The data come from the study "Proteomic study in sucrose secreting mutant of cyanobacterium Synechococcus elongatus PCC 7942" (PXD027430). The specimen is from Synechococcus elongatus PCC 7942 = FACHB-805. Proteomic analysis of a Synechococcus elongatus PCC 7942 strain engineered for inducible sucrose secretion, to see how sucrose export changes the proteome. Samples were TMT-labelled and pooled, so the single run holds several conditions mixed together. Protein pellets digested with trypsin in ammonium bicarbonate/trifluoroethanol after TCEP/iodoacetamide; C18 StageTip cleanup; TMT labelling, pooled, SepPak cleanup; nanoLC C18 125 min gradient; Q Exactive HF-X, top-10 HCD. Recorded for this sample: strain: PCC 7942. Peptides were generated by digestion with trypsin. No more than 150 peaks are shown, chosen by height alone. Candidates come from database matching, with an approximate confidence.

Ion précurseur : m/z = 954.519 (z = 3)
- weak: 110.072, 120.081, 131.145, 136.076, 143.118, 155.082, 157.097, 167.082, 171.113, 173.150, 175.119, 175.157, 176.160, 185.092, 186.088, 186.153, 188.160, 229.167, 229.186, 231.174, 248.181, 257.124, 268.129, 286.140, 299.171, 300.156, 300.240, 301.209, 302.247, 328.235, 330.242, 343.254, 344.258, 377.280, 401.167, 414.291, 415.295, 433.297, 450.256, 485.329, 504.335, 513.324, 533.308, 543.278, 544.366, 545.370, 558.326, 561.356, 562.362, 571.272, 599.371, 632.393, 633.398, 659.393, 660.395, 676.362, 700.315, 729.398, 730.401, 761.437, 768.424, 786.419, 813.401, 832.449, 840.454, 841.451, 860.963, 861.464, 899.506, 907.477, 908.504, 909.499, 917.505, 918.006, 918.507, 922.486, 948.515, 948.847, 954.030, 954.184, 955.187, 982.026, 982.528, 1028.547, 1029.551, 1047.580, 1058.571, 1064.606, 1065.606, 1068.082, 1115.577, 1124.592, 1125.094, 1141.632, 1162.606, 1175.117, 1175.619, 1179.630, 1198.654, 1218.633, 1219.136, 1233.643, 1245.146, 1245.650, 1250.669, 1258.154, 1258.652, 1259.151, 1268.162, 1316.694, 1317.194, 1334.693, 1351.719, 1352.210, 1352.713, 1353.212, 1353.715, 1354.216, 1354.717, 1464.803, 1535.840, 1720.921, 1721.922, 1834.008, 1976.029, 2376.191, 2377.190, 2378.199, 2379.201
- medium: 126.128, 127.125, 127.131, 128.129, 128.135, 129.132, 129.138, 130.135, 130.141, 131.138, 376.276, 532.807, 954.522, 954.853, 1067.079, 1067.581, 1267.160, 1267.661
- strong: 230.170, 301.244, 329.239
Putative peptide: [TMT6plex]-VPSTDGLELGQALTADRFEAGQK[TMT6plex], probability 99%
Calculated mass: 2860.5336 Da | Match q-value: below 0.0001 | Protein's organism: Synechococcus elongatus | Observed mass: 2860.535 Da
Explained peaks: 376.276 -> y1, 504.335 -> y2, 561.356 -> y3, 632.393 -> y4, 761.437 -> y5, 908.504 -> y6, 1064.606 -> y7, 532.807 -> y7(2+), 1179.630 -> y8, 1250.669 -> y9, 1351.719 -> y10, 676.362 -> y10(2+), 1464.803 -> y11, 1535.840 -> y12, 768.424 -> y12(2+), 832.449 -> y13(2+), 1720.921 -> y14, 860.963 -> y14(2+), 1834.008 -> y15, 917.505 -> y15(2+), 982.026 -> y16(2+), 1067.079 -> y18(2+), 1124.592 -> y19(2+), 1175.117 -> y20(2+), 1218.633 -> y21(2+), 1267.160 -> y22(2+), 329.239 -> b1, 513.324 -> b3, 729.398 -> b5, 786.419 -> b6, 899.506 -> b7, 1028.547 -> b8, 1141.632 -> b9, 1198.654 -> b10, 1115.577 -> b19(2+), 1047.580 -> y7-NH3, 1162.606 -> y8-NH3, 1233.643 -> y9-NH3, 1334.693 -> y10-NH3, 1058.571 -> y18-NH3(2+), 1258.154 -> y22-H2O(2+), 301.244 -> a1, 485.329 -> a3, 948.515 -> precursor-H2O(3+), 954.522 -> precursor(3+), 143.118 -> int GL-CO, 157.097 -> int PS-CO, 167.082 -> int PS-H2O, 171.113 -> int GL, 185.092 -> int PS, 186.088 -> int GQ, 257.124 -> int GQA, 268.129 -> int PST-H2O, 286.140 -> int PST, 299.171 -> int LGQ, 300.156 -> int GLE, 401.167 -> int PSTD, 571.272 -> int PSTDGL, 120.081 -> imm F, 230.170 -> whole tag, 126.128 -> tag reporter, 127.125 -> tag reporter, 127.131 -> tag reporter, 128.129 -> tag reporter, 128.135 -> tag reporter, 129.132 -> tag reporter, 129.138 -> tag reporter, 130.135 -> tag reporter, 130.141 -> tag reporter, 131.138 -> tag reporter, 131.145 -> tag reporter, 231.174 -> whole tag isotope, 302.247 -> a1 isotope, 330.242 -> b1 isotope, 377.280 -> y1 isotope, 533.308 -> y7(2+) isotope, 562.362 -> y3 isotope, 633.398 -> y4 isotope, 730.401 -> b5 isotope, 861.464 -> y14(2+) isotope, 918.006 -> y15(2+) isotope, 918.507 -> y15(2+) 2nd isotope, 948.847 -> precursor-H2O(3+) isotope, 954.853 -> precursor(3+) isotope, 955.187 -> precursor(3+) 2nd isotope, 982.528 -> y16(2+) isotope, 1029.551 -> b8 isotope, 1065.606 -> y7 isotope, 1067.581 -> y18(2+) isotope, 1068.082 -> y18(2+) 2nd isotope, 1125.094 -> y19(2+) isotope, 1175.619 -> y20(2+) isotope, 1219.136 -> y21(2+) isotope, 1258.652 -> y22-H2O(2+) isotope, 1259.151 -> y22-H2O(2+) 2nd isotope, 1267.661 -> y22(2+) isotope, 1268.162 -> y22(2+) 2nd isotope, 1721.922 -> y14 isotope